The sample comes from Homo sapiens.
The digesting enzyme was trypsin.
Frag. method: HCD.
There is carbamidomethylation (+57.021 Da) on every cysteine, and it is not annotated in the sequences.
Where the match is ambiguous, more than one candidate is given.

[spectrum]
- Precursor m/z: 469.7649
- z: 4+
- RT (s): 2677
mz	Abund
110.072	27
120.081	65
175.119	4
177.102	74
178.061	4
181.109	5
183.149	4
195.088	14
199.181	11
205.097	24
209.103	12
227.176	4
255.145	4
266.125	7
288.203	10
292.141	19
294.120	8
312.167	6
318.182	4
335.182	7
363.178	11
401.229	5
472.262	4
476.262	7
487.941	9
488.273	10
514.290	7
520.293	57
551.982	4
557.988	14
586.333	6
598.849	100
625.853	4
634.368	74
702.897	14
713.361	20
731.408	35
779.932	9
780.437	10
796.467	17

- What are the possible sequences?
  1. GFLPGHAPFRPLGSLGPR (99%)

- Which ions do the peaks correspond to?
  - 110.072: immonium H
- 120.081: immonium F
- 175.119: y1
- 177.102: a2
- 181.109: internal HA-CO
- 195.088: internal GH
- 205.097: b2
- 209.103: internal HA
- 255.145: y2-NH3
- 266.125: internal GHA
- 292.141: internal PGH
- 312.167: y3-NH3
- 318.182: b3
- 363.178: internal PGHA
- 401.229: internal PFR
- 487.941: y14^3
- 488.273: y14^3 13C
- 520.293: y15^3
- 557.988: y16^3
- 586.333: y6
- 598.849: y11^2
- 625.853: y12-NH3^2
- 634.368: y12^2
- 702.897: y13^2
- 731.408: y14^2
- 779.932: y15^2
- 780.437: y15^2 13C
- 796.467: y8

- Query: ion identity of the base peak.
  m/z: 598.849 | Ion: y11^2 | Description: the last 11 residues (PFRPLGSLGPR), charge 2+

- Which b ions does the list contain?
  b2 and b3.

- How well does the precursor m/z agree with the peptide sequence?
  Calc. m/z 469.7640, error +2.0 ppm.

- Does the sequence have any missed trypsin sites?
  No site was missed.